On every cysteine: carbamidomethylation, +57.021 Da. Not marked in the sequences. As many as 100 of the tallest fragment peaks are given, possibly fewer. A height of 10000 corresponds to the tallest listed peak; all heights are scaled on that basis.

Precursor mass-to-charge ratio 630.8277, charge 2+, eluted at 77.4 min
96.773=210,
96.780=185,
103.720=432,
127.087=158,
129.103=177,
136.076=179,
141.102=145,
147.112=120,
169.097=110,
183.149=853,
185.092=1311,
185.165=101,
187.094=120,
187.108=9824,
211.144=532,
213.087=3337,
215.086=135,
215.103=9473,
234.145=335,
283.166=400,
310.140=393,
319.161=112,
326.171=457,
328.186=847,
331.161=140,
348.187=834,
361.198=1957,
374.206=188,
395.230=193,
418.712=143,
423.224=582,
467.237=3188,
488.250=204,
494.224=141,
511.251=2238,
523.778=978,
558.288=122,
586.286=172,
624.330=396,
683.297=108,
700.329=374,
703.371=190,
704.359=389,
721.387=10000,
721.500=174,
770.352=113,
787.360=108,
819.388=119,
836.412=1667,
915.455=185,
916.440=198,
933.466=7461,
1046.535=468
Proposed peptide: DVLPDPIYNSK 99%
Mods: none | Elemental formula: C57H89N13O19 | Precursor mass error: +0.9 ppm | Cleavages seen: 9 of 10 | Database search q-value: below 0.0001 | Protein match: Small ribosomal subunit protein uS7 (rpsG, P21469) | Species: Bacillus subtilis | Neutral mass: 1259.641 Da
Assignments: y1-H2O+ (129.103), imm. Y (136.076), y1+ (147.112), int LP-CO (183.149), int PD-CO (185.092), a2+ (187.108), int LP (211.144), int PD (213.087), b2+ (215.103), y2+ (234.145), int PDP (310.140), int LPD (326.171), b3+ (328.186), y3-NH3+ (331.161), y3+ (348.187), y6++ (361.198), int PIY (374.206), y7++ (418.712), int LPDP (423.224), y8++ (467.237), int PIYN (488.250), y4-NH3+ (494.224), y4+ (511.251), y9++ (523.778), int PDPIY (586.286), y5+ (624.330), int PDPIYN (700.329), y6-H2O+ (703.371), y6-NH3+ (704.359), y6+ (721.387), y7-NH3+ (819.388), y7+ (836.412), y8-H2O+ (915.455), y8-NH3+ (916.440), y8+ (933.466)

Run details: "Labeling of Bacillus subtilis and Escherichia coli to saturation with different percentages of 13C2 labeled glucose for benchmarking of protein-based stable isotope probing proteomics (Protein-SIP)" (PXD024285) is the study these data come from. The study's record names Escherichia coli and Bacillus subtilis subsp. subtilis 6051-HGW. Sample conditions: strain: ATCC 6051; material: cells; medium: Bacillus minimal medium with glucose; treatment: glucose-2-13C labeling; dose: 0% 13C2 glucose (natural abundance). The digesting enzyme was trypsin. Peptides were fragmented with HCD and the spectra were recorded on Q Exactive Plus.